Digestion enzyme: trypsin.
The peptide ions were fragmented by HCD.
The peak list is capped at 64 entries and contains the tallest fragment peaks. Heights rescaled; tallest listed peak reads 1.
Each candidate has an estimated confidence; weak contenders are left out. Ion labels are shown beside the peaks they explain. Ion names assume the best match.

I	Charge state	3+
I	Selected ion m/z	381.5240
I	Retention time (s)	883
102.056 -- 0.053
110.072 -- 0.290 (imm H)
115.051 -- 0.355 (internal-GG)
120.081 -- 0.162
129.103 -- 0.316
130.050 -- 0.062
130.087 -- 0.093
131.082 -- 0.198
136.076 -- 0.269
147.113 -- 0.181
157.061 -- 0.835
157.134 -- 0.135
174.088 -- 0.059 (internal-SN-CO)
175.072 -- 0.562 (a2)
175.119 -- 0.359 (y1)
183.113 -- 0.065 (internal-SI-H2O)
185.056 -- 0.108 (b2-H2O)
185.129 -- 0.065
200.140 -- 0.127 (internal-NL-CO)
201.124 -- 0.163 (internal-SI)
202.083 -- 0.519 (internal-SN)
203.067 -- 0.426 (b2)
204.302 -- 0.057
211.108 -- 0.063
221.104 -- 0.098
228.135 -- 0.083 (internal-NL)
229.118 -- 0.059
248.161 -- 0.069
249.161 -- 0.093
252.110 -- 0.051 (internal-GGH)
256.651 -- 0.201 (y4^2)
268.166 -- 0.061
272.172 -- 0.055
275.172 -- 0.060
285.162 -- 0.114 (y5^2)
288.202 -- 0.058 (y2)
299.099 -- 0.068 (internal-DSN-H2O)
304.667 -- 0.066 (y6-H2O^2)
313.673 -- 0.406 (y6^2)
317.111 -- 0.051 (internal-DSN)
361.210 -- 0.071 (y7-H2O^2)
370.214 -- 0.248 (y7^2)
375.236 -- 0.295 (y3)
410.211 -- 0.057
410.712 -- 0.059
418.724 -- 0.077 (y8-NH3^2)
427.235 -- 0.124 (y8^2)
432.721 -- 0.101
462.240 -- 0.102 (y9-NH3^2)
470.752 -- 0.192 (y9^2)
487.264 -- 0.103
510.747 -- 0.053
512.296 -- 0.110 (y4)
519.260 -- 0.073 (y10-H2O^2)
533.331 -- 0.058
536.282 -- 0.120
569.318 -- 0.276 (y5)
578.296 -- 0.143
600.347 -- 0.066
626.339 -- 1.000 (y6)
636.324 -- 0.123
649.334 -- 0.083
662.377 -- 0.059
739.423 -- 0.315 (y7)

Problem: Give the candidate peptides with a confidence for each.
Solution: SDSNLGGHSIR
How sure: near certain, 99%

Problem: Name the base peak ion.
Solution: At m/z 626.339 the ion is y6, which denotes the last 6 residues (GGHSIR), charge 1+.

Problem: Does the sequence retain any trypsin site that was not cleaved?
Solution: No site was missed.

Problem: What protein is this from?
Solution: Zinc finger protein 638 (ZNF638, Q14966), residues 628 to 638.